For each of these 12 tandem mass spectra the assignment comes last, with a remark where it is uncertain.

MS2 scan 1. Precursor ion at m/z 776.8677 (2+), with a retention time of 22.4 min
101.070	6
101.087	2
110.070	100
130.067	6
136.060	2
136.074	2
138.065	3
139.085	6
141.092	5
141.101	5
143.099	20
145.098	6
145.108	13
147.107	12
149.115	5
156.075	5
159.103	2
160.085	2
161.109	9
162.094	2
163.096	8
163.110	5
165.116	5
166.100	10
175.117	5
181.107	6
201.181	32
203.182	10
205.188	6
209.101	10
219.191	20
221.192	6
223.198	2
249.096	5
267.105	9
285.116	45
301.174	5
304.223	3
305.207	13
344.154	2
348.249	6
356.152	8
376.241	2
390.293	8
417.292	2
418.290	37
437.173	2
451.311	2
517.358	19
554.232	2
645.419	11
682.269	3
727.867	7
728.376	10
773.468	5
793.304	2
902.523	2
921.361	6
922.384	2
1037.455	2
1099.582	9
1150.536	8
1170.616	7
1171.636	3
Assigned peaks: immonium Q = 101.070; immonium H = 110.070; AH-CO internal = 181.107; AH internal = 209.101; y2-H2O = 267.105; y2 = 285.116; cleaved tag = 305.207; y3 = 356.152; a1 = 390.293; b1 = 418.290; b2 = 517.358; b3 = 645.419; y6-H3PO4 = 682.269; precursor-H3PO4²⁺ = 727.867; b4 = 773.468; b5 = 902.523; y9-H3PO4 = 1037.455; b7-H3PO4 = 1099.582; b8-H3PO4 = 1170.616
Call: (itraq8)-LVQQES(ph)QAHE (99%)

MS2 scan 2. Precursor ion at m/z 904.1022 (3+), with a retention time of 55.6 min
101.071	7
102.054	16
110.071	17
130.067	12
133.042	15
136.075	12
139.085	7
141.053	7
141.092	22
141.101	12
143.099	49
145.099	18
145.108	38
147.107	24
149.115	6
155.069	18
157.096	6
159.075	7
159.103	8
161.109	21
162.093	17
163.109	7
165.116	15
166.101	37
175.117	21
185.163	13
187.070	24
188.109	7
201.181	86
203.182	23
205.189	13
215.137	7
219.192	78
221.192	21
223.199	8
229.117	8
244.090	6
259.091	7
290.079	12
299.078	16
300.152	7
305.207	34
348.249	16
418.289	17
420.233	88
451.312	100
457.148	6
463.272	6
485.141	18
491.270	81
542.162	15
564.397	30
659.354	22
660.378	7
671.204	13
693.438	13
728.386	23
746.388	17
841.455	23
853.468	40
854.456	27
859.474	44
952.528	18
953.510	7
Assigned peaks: immonium E = 102.054; immonium C(cam) = 133.042; GEG internal = 244.090; GEL internal = 300.152; cleaved tag = 305.207; b1 = 420.233; y1 = 451.312; a2 = 463.272; b2 = 491.270; y2 = 564.397; b4 = 659.354; y3 = 693.438; b5-H2O = 728.386; b5 = 746.388; b6-H2O = 841.455; y4 = 853.468; b6 = 859.474; y5 = 952.528
Call: (itraq8)-DAPASLSS(ph)C(cam)GEGELVC(cam)EIK(itraq8) (60%); else (itraq8)-DAPASLS(ph)SC(cam)GEGELVC(cam)EIK(itraq8) (40%)

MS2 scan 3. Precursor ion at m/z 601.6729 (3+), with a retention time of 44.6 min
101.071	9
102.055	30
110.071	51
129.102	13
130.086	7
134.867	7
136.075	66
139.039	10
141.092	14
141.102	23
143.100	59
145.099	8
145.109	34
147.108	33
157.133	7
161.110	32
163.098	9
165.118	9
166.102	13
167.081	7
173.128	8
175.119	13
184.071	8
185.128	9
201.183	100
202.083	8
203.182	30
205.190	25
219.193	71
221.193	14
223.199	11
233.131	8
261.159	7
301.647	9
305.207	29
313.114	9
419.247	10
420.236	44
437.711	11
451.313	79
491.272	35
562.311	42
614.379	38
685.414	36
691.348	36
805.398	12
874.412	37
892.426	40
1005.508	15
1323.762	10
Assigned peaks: immonium E = 102.055; immonium Y = 136.075; b1 = 420.236; y1 = 451.313; b2 = 491.272; b3 = 562.311; y2 = 614.379; y3 = 685.414; b4 = 691.348; b5 = 805.398; b6-H2O = 874.412; b6 = 892.426; b7 = 1005.508
Call: (itraq8)-DAAENSLIAYK(itraq8) (99%)

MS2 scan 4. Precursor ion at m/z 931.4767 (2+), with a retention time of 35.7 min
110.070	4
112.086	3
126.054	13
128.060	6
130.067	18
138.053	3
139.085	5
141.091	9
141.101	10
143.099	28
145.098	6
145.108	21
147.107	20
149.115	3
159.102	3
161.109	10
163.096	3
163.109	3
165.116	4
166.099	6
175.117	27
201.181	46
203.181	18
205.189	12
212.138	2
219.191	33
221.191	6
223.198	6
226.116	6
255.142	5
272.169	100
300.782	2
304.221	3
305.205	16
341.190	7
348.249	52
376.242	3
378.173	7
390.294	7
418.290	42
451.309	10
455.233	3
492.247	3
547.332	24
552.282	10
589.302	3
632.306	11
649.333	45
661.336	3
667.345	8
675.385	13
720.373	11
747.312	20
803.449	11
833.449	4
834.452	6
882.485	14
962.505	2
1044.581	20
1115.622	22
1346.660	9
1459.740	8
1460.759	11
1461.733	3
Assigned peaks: immonium R-NH3 = 112.086; y1 = 175.117; y2-NH3 = 255.142; y2 = 272.169; y3-H3PO4 = 341.190; a1 = 390.294; b1 = 418.290; y4-H3PO4 = 455.233; b2 = 547.332; y5-H3PO4 = 552.282; y6-H3PO4 = 649.333; b3 = 675.385; y7-H3PO4 = 720.373; y6 = 747.312; b4 = 803.449; y8-H3PO4 = 833.449; precursor-H3PO4²⁺ = 882.485; b6 = 1044.581; b7 = 1115.622; y12-H3PO4 = 1346.660
Call: (itraq8)-LEQQQLAPPNS(ph)PR (99%)

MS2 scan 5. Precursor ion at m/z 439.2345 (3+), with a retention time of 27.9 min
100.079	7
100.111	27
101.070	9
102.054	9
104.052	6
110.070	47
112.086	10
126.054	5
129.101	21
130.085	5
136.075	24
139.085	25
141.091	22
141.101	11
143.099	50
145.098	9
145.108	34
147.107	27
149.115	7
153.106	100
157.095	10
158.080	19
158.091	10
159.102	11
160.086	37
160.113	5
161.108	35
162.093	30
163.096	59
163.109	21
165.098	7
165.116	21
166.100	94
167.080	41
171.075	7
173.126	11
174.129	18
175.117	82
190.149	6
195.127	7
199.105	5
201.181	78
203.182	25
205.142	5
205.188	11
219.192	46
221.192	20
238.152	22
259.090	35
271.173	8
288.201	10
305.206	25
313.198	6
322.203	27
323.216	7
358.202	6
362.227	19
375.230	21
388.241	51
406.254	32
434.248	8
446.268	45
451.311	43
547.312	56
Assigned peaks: immonium R-NH3 = 112.086; y1-NH3 = 158.091; y1 = 175.117; y2-NH3 = 271.173; y2 = 288.201; cleaved tag = 305.206; y3-NH3 = 358.202; y3 = 375.230; b1 = 406.254; y4 = 446.268; y5 = 547.312
Call: (itraq8)-TVS(ph)PTASIR (95%)

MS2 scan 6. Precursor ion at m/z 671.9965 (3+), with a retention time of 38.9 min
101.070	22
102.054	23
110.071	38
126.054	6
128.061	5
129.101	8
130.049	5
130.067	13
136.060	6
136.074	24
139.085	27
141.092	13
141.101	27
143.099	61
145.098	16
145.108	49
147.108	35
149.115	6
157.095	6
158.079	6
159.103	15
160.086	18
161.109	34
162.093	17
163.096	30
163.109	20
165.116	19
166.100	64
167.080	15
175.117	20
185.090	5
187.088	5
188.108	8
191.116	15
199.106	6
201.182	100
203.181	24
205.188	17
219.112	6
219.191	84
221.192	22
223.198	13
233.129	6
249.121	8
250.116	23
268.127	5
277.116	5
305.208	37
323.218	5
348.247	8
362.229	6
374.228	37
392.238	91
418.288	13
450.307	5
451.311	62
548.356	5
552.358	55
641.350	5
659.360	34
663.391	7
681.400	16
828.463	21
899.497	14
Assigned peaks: immonium E = 102.054; cleaved tag = 305.208; b1 = 392.238; y1 = 451.311; y2 = 552.358; b4-H3PO4 = 659.360; y3-H2O = 663.391; y3 = 681.400; y4 = 828.463; y5 = 899.497
Call: (itraq8)-SPTS(ph)PC(cam)TAFETK(itraq8) (75%); else (itraq8)-SPT(ph)SPC(cam)TAFETK(itraq8) (20%)

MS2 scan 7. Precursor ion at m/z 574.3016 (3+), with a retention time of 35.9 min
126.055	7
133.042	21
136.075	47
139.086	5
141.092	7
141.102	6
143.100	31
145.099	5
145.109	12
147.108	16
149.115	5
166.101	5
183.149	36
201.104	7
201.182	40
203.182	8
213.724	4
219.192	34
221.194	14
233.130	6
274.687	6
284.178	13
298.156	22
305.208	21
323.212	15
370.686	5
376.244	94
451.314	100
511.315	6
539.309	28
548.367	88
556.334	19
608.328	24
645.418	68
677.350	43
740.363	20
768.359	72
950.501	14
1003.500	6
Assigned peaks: immonium C(cam) = 133.042; immonium Y = 136.075; y2²⁺ = 274.687; cleaved tag = 305.208; y3²⁺ = 323.212; b1 = 376.244; y1 = 451.314; a2 = 511.315; b2 = 539.309; y2 = 548.367; b3-H3PO4 = 608.328; y3 = 645.418; b4-H3PO4 = 768.359
Call: (itraq8)-AYS(ph)C(cam)PLPPK(itraq8) (99%)

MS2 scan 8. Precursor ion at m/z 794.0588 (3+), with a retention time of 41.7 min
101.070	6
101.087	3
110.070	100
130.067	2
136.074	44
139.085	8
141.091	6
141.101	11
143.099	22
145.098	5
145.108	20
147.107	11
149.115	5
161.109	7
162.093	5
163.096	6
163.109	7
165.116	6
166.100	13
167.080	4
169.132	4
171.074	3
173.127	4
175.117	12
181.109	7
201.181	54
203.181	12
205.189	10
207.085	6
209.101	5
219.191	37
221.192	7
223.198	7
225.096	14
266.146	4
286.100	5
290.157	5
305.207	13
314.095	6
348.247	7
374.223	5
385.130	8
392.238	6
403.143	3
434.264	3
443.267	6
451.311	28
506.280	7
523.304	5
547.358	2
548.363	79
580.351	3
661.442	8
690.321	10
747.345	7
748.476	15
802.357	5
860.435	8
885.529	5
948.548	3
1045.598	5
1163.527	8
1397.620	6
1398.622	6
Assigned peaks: immonium H = 110.070; immonium Y = 136.074; HS-H2O internal = 207.085; AH internal = 209.101; HS internal = 225.096; cleaved tag = 305.207; b1 = 392.238; y5-H2O²⁺ = 434.264; y5²⁺ = 443.267; y1 = 451.311; b2 = 506.280; y2 = 548.363; y3 = 661.442; b4-H3PO4 = 690.321; b5-H3PO4 = 747.345; y4 = 748.476; b6-H3PO4 = 860.435; y5 = 885.529; b9-H3PO4 = 1163.527; b11-H3PO4 = 1397.620; b11-H3PO4 iso1 = 1398.622
Call: (itraq8)-SNS(ph)DGLSTDYAHSLPK(itraq8) (98%)

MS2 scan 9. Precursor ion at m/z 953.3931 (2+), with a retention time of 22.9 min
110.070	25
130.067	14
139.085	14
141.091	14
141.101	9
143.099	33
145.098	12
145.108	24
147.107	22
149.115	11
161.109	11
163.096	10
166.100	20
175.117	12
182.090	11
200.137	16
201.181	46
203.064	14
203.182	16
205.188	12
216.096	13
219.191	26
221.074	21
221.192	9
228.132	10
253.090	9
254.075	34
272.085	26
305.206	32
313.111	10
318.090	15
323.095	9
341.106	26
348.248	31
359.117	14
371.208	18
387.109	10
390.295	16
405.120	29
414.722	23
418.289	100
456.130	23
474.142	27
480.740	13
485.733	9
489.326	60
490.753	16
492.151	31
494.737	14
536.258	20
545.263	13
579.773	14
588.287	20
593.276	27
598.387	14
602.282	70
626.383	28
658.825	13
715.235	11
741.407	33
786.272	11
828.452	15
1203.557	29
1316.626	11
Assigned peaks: immonium H = 110.070; NI-CO internal = 200.137; y2-H2O = 203.064; TN internal = 216.096; y2 = 221.074; NI internal = 228.132; HD internal = 253.090; cleaved tag = 305.206; y3-H2O = 318.090; a1 = 390.295; y4-H2O = 405.120; b1 = 418.289; b2 = 489.326; y5-H3PO4 = 492.151; b7-H2O²⁺ = 536.258; b7²⁺ = 545.263; b8-H2O²⁺ = 593.276; a3 = 598.387; b8²⁺ = 602.282; b3 = 626.383; b9²⁺ = 658.825; b4 = 741.407; b5 = 828.452; b8 = 1203.557; b9 = 1316.626
Call: (itraq8)-IAHDSC(cam)TNIS(ph)SDSD (45%); else (itraq8)-IAHDSC(cam)TNISSDS(ph)D (35%); else (itraq8)-IAHDSC(cam)TNISS(ph)DSD (20%)

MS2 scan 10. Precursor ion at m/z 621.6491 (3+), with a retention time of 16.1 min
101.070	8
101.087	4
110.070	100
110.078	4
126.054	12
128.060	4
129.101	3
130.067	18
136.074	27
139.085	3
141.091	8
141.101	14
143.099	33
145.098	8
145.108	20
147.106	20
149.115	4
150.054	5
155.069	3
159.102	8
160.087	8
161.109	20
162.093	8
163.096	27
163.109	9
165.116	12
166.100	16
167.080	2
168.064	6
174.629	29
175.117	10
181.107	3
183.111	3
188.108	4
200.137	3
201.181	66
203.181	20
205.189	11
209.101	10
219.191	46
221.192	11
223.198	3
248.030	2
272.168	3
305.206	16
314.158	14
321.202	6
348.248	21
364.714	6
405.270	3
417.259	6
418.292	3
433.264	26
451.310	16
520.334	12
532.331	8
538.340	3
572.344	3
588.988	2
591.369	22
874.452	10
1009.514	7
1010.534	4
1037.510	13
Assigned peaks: immonium Q = 101.070; immonium H = 110.070; immonium Y = 136.074; a1 = 405.270; b1 = 433.264; y1 = 451.310; y2-H3PO4 = 520.334; b2 = 532.331; b3-NH3 = 572.344; precursor-H3PO4³⁺ = 588.988; y3-H3PO4 = 591.369; b8 = 874.452
Call: (itraq8)-QVGGGGGGYHAS(ph)K(itraq8) (95%)

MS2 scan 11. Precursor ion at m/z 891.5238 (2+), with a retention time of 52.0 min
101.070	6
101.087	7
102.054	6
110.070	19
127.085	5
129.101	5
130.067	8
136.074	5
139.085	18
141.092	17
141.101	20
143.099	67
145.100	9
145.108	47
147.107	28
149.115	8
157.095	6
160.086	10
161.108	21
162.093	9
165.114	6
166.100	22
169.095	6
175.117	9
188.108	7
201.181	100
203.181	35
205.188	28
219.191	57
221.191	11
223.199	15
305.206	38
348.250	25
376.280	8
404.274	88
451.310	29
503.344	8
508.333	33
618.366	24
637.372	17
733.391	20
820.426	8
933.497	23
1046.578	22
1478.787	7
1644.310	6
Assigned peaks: immonium E = 102.054; cleaved tag = 305.206; a1 = 376.280; b1 = 404.274; y1 = 451.310; b2 = 503.344; y2 = 508.333; b3 = 618.366; y3 = 637.372; b4 = 733.391; b5 = 820.426; b6 = 933.497; b7 = 1046.578
Call: (itraq8)-VVDDSILVEGK(itraq8) (99%)

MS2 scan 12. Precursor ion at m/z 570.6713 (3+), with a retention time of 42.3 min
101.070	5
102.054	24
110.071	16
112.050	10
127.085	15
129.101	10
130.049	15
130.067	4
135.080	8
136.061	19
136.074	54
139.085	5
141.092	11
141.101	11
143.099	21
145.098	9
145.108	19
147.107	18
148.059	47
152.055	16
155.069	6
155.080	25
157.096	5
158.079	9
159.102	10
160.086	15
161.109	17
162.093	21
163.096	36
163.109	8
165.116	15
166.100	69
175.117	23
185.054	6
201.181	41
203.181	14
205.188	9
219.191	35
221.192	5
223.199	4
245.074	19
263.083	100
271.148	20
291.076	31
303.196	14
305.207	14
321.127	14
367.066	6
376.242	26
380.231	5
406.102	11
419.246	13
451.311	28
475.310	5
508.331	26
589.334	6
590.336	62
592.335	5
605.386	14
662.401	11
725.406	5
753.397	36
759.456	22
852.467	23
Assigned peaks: immonium Y = 136.074; y3²⁺ = 303.196; cleaved tag = 305.207; b1 = 376.242; y5²⁺ = 380.231; y1 = 451.311; b2 = 475.310; y2 = 508.331; b3 = 590.336; y3 = 605.386; y4 = 662.401; a4 = 725.406; b4 = 753.397; y5 = 759.456; b5 = 852.467
Call: (itraq8)-AVDYVVPGPGK(itraq8) (99%)

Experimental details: The sample comes from Drosophila melanogaster. Conditions of this sample: material: male reproductive system (testis, accessory gland, ejaculatory duct, ejaculatory bulb); extract: TiO2 phosphopeptide enrichment; mixed conditions: Wolbachia wMel-infected and uninfected males, 3 replicates each. The protease used was trypsin. Acquisition: HCD on Q Exactive HF.